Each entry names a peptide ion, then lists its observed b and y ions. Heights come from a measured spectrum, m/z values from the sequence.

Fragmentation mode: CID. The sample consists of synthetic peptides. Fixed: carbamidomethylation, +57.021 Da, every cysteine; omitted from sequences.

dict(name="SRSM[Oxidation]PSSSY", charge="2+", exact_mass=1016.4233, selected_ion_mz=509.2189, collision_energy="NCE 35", m_z=[836.357, 774.297, 749.325, 687.265, 662.293, 575.261, 540.230, 478.208, 443.177, 418.682, 375.166, 356.145, 331.172, 269.113, 244.140, 182.081], abundance=[44, 6, 48, 2, 36, 3, 81, 100, 2, 40, 2, 11, 4, 34, 4, 26], annotation=["b8", "y7", "b7", "y6", "b6", "b5", "y5", "b4", "y4", "b8^2", "b7^2", "y3", "b3", "y2", "b2", "y1"])

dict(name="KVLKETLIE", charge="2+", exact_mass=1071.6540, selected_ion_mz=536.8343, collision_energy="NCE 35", m_z=[944.566, 925.608, 845.498, 812.524, 732.414, 699.440, 604.319, 598.392, 475.276, 472.787, 469.350, 463.308, 423.253, 406.766, 374.229, 350.224, 341.255, 261.145, 228.171], abundance=[48, 48, 52, 67, 16, 17, 6, 9, 6, 14, 16, 100, 3, 14, 3, 1, 35, 35, 9], annotation=["y8", "b8", "y7", "b7", "y6", "b6", "y5", "b5", "y4", "y8^2", "b4", "b8^2", "y7^2", "b7^2", "y3", "b6^2", "b3", "y2", "b2"])

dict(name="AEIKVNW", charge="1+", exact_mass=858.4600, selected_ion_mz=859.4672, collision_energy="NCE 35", m_z=[788.430, 659.388, 655.377, 546.303, 541.334, 442.266, 418.208, 314.171], abundance=[4, 45, 100, 20, 86, 23, 2, 8], annotation=["y6", "y5", "b6", "y4", "b5", "b4", "y3", "b3"])

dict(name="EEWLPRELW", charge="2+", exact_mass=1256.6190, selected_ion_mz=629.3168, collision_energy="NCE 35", m_z=[1053.536, 999.541, 940.452, 813.462, 700.378, 603.325, 558.256, 527.272, 500.274, 445.172, 318.181, 259.092, 205.097], abundance=[8, 7, 1, 11, 100, 2, 12, 2, 4, 9, 1, 2, 4], annotation=["b8", "y7", "b7", "y6", "y5", "y4", "b4", "b8^2", "y7^2", "b3", "y2", "b2", "y1"])

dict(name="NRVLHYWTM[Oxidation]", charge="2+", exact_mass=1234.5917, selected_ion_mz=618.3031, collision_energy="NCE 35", m_z=[1070.553, 969.505, 965.455, 866.387, 783.426, 753.302, 620.363, 561.282, 535.780, 485.256, 483.304, 453.180, 433.697, 392.217, 377.155, 370.220, 310.685, 271.151, 267.101], abundance=[16, 68, 7, 7, 100, 36, 2, 7, 86, 45, 55, 70, 4, 23, 4, 12, 9, 14, 39], annotation=["b8", "b7", "y7", "y6", "b6", "y5", "b5", "y8^2", "b8^2", "b7^2", "b4", "y3", "y6^2", "b6^2", "y5^2", "b3", "b5^2", "b2", "y2"])

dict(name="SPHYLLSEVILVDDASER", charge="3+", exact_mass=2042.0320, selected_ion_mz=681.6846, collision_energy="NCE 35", m_z=[1252.694, 1139.609, 1026.526, 1017.521, 934.967, 929.981, 927.457, 904.437, 870.446, 861.451, 826.930, 791.353, 733.898, 711.382, 692.285, 666.836, 626.850, 623.320, 598.298, 577.258, 570.308, 558.798, 513.766, 509.264, 462.231, 452.722, 396.180, 391.194, 304.162], abundance=[2, 8, 9, 3, 4, 1, 2, 18, 14, 3, 31, 59, 17, 3, 44, 3, 100, 2, 2, 15, 46, 2, 9, 6, 8, 6, 1, 13, 4], annotation=["b11", "b10", "b9", "y9", "b17^2", "y16^2", "b8", "y8", "b16^2", "y15^2", "b15^2", "y7", "b13^2", "b6", "y6", "y12^2", "b11^2", "y11^2", "b5", "y5", "b10^2", "y10^2", "b9^2", "y9^2", "y4", "y8^2", "y7^2", "y3", "y2"])

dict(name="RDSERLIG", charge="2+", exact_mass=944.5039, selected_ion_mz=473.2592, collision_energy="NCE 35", m_z=[789.410, 757.395, 674.383, 644.311, 587.351, 488.210, 458.309, 435.743, 395.209, 379.201, 359.167, 322.659, 302.207, 272.135, 189.123], abundance=[25, 2, 58, 7, 6, 36, 100, 80, 11, 53, 9, 82, 2, 37, 9], annotation=["y7", "b6", "y6", "b5", "y5", "b4", "y4", "b7^2", "y7^2", "b6^2", "b3", "b5^2", "y3", "b2", "y2"])

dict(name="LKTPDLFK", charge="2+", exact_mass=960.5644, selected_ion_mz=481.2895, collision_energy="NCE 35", m_z=[848.488, 815.466, 720.393, 619.345, 555.314, 522.292, 424.747, 408.237, 407.265, 343.234, 242.186], abundance=[2, 2, 100, 27, 5, 1, 12, 2, 10, 8, 26], annotation=["y7", "b7", "y6", "y5", "b5", "y4", "y7^2", "b7^2", "y3", "b3", "b2"])

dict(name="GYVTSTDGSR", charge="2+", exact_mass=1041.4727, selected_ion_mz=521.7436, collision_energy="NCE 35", m_z=[868.368, 822.395, 781.336, 724.315, 723.327, 622.279, 609.288, 535.247, 508.240, 493.233, 434.199, 421.208, 411.701, 320.160, 319.172, 262.151, 221.092, 175.119], abundance=[2, 31, 2, 33, 100, 37, 10, 29, 15, 2, 18, 31, 26, 37, 7, 2, 27, 2], annotation=["b9", "y8", "b8", "b7", "y7", "y6", "b6", "y5", "b5", "y9^2", "y4", "b4", "y8^2", "b3", "y3", "y2", "b2", "y1"])

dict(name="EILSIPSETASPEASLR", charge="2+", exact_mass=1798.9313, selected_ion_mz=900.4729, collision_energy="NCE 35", m_z=[1444.728, 1357.696, 1244.612, 1147.559, 1128.578, 1060.527, 931.484, 830.437, 779.410, 759.400, 679.352, 672.367, 622.810, 556.334, 443.250, 375.235, 356.218], abundance=[2, 2, 100, 1, 2, 1, 6, 4, 5, 10, 3, 11, 4, 7, 3, 1, 2], annotation=["y14", "y13", "y12", "y11", "b11", "y10", "y9", "y8", "y15^2", "y7", "y13^2", "y6", "y12^2", "b5", "b4", "y3", "b3"])

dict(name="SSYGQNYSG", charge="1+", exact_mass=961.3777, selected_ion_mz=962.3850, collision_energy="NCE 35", m_z=[887.353, 875.353, 800.321, 788.321, 637.258, 625.258, 568.236, 523.215, 440.178], abundance=[38, 1, 100, 54, 20, 21, 5, 13, 2], annotation=["b8", "y8", "b7", "y7", "b6", "y6", "y5", "b5", "y4"])

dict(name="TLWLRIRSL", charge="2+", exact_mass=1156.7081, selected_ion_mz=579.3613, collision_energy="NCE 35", m_z=[1026.621, 943.584, 939.589, 783.488, 757.504, 670.404, 644.420, 528.837, 514.302, 488.319, 472.295, 470.298, 401.218, 379.256, 375.235, 322.714, 219.134, 215.139], abundance=[3, 5, 2, 5, 3, 13, 3, 15, 100, 24, 23, 60, 15, 3, 10, 3, 6, 11], annotation=["b8", "y7", "b7", "b6", "y6", "b5", "y5", "y8^2", "b4", "y4", "y7^2", "b7^2", "b3", "y6^2", "y3", "y5^2", "y2", "b2"])

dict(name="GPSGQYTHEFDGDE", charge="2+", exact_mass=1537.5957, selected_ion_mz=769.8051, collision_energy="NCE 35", m_z=[1391.550, 1384.529, 1297.497, 1276.523, 1219.501, 1112.417, 1104.474, 957.406, 949.353, 848.306, 828.363, 741.294, 711.247, 696.279, 691.305, 638.765, 610.254, 590.257, 582.204, 556.712, 552.741, 435.136, 427.194], abundance=[4, 2, 3, 2, 6, 7, 10, 6, 5, 5, 5, 4, 4, 100, 2, 3, 12, 1, 5, 1, 2, 3, 2], annotation=["b13", "y12", "y11", "b12", "b11", "y9", "b10", "b9", "y8", "y7", "b8", "y13^2", "y6", "b13^2", "b7", "b12^2", "b11^2", "b6", "y5", "y9^2", "b10^2", "y4", "b5"])

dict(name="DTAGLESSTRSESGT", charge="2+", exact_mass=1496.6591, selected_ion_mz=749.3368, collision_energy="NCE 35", m_z=[1378.608, 1321.587, 1281.592, 1234.555, 1210.555, 1153.533, 1105.512, 1040.449, 1018.480, 911.406, 862.379, 824.374, 761.331, 737.342, 691.823, 689.808, 674.299, 661.297, 641.299, 636.295, 617.781, 605.781, 587.267, 577.270, 553.260, 509.744, 480.194, 458.225, 456.207, 412.691, 393.162, 345.140, 264.119, 217.082], abundance=[2, 15, 3, 100, 13, 6, 23, 62, 86, 67, 8, 28, 6, 15, 7, 57, 22, 70, 16, 23, 8, 7, 35, 2, 5, 4, 21, 27, 2, 3, 4, 9, 7, 1], annotation=["b14", "b13", "y13", "b12", "y12", "y11", "b11", "y10", "b10", "y9", "b9", "y8", "b8", "y7", "y14^2", "b14^2", "b7", "b13^2", "y13^2", "y6", "b12^2", "y12^2", "b6", "y11^2", "b11^2", "b10^2", "y5", "b5", "y9^2", "y8^2", "y4", "b4", "y3", "b2"])